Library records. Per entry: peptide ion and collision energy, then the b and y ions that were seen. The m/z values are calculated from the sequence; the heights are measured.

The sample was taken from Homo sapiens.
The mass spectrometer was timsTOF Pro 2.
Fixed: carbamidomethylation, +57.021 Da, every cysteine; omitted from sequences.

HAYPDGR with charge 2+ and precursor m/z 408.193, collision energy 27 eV
232.1404 : 770 [y2+], 347.1674 : 305 [y3+], 372.1666 : 374 [b3+], 444.2201 : 420 [y4+], 607.2834 : 686 [y5+],
678.3206 : 999 [y6+]

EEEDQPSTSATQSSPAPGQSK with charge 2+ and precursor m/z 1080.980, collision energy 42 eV
503.1620 : 938 [b4+], 516.2776 : 428 [y5+], 587.3148 : 204 [y6+], 631.2206 : 652 [b5+], 684.3675 : 714 [y7+],
728.2733 : 285 [b6+], 771.3995 : 999 [y8+], 815.3054 : 510 [b7+], 858.4316 : 204 [y9+]

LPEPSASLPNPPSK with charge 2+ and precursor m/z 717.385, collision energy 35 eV
234.1448 : 652 [y2+], 331.1976 : 500 [y3+], 340.1867 : 638 [b3+], 428.2504 : 999 [y4+], 524.2715 : 943 [b5+],
542.2933 : 458 [y5+], 595.3086 : 305 [b6+], 639.3461 : 139 [y6+], 682.3406 : 375 [b7+], 752.4301 : 139 [y7+],
795.4247 : 541 [b8+], 839.4622 : 139 [y8+], 997.5313 : 611 [y10+], 1006.5204 : 153 [b10+], 1094.5841 : 166 [y11+]

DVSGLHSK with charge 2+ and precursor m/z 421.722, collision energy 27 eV
234.1448 : 481 [y2+], 302.1347 : 519 [b3+], 371.2037 : 349 [y3+], 472.2402 : 113 [b5+], 484.2878 : 452 [y4+],
541.3093 : 556 [y5+], 628.3413 : 999 [y6+]